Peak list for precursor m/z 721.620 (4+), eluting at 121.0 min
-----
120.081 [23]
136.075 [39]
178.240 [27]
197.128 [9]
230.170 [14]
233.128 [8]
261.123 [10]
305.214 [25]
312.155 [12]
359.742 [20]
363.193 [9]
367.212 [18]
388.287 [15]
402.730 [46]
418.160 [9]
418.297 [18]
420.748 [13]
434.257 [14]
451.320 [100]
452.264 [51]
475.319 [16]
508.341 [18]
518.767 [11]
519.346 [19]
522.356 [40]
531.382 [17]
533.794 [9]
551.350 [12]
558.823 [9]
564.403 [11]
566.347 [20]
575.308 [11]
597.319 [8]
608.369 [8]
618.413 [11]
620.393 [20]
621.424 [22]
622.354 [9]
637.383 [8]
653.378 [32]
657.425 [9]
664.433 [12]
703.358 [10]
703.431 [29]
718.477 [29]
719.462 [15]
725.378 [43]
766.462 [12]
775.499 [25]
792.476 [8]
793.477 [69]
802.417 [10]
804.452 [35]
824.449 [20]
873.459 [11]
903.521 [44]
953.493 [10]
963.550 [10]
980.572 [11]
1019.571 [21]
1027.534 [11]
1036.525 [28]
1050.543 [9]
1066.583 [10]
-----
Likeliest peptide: (tmtpro)-EYQVETIVDTLC(cam)TNM(ox)LSDK(tmtpro)
ID confidence: 99%
Modifications: a TMTpro tag on the N-terminus, carbamidomethylation on C12, oxidation on M15 and a TMTpro tag on K19 | Chemical formula: C111[13C]14H205N25[15N]4O43S2 | Theoretical neutral mass: 2882.4539 Da | Cleavages seen: 10 of 18 | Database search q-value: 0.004 | Organism: Homo sapiens | Precursor neutral mass: 2882.451 Da
Ion assignments:
* 136.075 = immonium Y
* 305.214 = whole tag
* 434.257 = b1
* 451.320 = y1
* 566.347 = y2
* 597.319 = b2
* 653.378 = y3
* 725.378 = b3
* 766.462 = y4
* 824.449 = b4
* 953.493 = b5
* 1027.534 = y6
* 1036.525 = b6-H2O

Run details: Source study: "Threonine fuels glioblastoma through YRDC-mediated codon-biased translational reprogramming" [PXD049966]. The sample derives from Homo sapiens. Experimental condition: strain: GSC456; material: glioblastoma stem cells; health: glioblastoma; fraction: 04. Digestion: trypsin. Instrument: Orbitrap Fusion Lumos; fragmentation: HCD.